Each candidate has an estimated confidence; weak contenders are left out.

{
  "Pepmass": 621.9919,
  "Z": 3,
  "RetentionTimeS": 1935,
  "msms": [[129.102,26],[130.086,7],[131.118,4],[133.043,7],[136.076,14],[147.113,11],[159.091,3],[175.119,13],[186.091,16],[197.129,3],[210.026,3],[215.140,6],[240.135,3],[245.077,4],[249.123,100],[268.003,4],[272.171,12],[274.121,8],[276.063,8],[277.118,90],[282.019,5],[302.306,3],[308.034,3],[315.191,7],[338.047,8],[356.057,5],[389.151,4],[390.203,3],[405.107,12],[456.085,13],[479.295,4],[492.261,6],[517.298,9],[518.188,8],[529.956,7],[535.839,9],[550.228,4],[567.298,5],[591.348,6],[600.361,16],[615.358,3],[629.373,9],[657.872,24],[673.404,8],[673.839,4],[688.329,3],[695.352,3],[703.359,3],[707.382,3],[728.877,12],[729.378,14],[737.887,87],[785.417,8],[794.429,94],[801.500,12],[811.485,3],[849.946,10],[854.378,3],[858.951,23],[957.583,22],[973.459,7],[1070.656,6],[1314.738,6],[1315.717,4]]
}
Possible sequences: {"FEIC(+57.02)DELGVKRPSSVK": 0.99}
Chemical formula: C81H134N22O26S; Calculated mass: 1862.9560 Da; Explained intensity: 78%; Source protein: Heterogeneous nuclear ribonucleoprotein L (HNRNPL, P14866); Protein positions: 518-533; Taxon: Homo sapiens; Observed mass: 1862.954 Da; Cleavage: one end was not made by the enzyme; Stretches of unproven order: G8-V9, P12-V15
Assignments: 129.10 y1-H2O, 130.09 y1-NH3, 133.04 immonium C(cam), 147.11 y1, 245.08 DE internal, 249.12 a2, 274.12 IC(+57.02) internal, 276.06 C(+57.02)D internal, 277.12 b2, 389.15 IC(+57.02)D internal, 390.20 b3, 405.11 C(+57.02)DE internal, 479.30 y9^2+, 492.26 y13^3+, 517.30 y5, 518.19 EIC(+57.02)D internal, 529.96 y14^3+, 535.84 y10^2+, 550.23 b4, 591.35 y11-H2O^2+, 600.36 y11^2+, 657.87 y12^2+, 673.40 y6, 728.88 y13-H2O^2+, 729.38 y13-NH3^2+, 737.89 y13^2+, 785.42 y14-H2O^2+, 794.43 y14^2+, 801.50 y7, 849.95 y15-H2O^2+, 858.95 y15^2+, 957.58 y9, 1314.74 y12

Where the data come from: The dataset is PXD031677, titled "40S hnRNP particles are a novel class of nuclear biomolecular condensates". Derived from Homo sapiens. Proteolysis was carried out with trypsin.